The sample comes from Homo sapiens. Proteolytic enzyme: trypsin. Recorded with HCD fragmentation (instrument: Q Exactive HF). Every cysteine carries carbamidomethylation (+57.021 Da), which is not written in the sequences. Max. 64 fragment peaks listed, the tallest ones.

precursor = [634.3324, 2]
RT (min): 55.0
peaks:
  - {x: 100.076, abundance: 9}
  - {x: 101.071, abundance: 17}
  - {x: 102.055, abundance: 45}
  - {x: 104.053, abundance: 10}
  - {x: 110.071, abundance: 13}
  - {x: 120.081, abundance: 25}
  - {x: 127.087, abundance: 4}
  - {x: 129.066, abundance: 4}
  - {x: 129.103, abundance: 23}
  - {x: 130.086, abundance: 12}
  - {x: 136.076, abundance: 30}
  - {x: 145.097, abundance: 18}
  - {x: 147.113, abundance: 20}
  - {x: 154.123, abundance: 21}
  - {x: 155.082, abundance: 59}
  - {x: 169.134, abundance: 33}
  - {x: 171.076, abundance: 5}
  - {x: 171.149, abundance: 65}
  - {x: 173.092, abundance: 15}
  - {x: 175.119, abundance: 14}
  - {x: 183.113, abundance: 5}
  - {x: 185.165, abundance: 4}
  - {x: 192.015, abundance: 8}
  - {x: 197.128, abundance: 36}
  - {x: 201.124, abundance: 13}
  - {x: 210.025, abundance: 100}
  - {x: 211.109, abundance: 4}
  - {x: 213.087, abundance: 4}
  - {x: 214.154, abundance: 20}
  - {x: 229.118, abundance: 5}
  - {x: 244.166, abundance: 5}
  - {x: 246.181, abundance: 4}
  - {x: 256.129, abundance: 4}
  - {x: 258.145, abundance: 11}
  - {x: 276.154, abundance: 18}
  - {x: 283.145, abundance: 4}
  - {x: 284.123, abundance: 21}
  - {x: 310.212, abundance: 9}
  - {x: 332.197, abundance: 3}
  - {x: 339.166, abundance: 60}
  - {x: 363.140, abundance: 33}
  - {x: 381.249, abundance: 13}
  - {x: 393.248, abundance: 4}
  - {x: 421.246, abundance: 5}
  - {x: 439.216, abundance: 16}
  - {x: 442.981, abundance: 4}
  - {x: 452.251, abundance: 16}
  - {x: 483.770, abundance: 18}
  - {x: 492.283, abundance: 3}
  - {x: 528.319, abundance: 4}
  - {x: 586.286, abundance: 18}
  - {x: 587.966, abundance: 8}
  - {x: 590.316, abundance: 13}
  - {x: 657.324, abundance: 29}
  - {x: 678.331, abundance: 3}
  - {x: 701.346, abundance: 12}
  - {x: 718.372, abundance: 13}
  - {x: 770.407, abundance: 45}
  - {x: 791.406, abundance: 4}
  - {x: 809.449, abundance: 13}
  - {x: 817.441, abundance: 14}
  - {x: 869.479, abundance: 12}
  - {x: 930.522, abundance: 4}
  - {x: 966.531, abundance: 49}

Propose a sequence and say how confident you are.
ATEPVIAFYEK (prob. 0.99)

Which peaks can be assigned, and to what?
102.06 imm. E, 120.08 imm. F, 129.10 y1-18, 130.09 y1-17, 136.08 imm. Y, 145.10 a2, 147.11 y1, 155.08 b2-18, 173.09 b2, 258.15 y2-18, 276.15 y2, 284.12 b3-18, 310.21 PVI internal, 332.20 IAF internal, 381.25 PVIA internal, 439.22 y3, 483.77 y8^2, 528.32 PVIAF internal, 586.29 y4, 657.32 y5, 770.41 y6, 869.48 y7, 966.53 y8

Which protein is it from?
Adenylate kinase isoenzyme 1 (AK1, P00568), residues 156 to 166.

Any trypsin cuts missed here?
No missed sites.

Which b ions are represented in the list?
b2.

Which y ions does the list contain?
y1, y2, y3, y4, y5, y6, y7 and y8.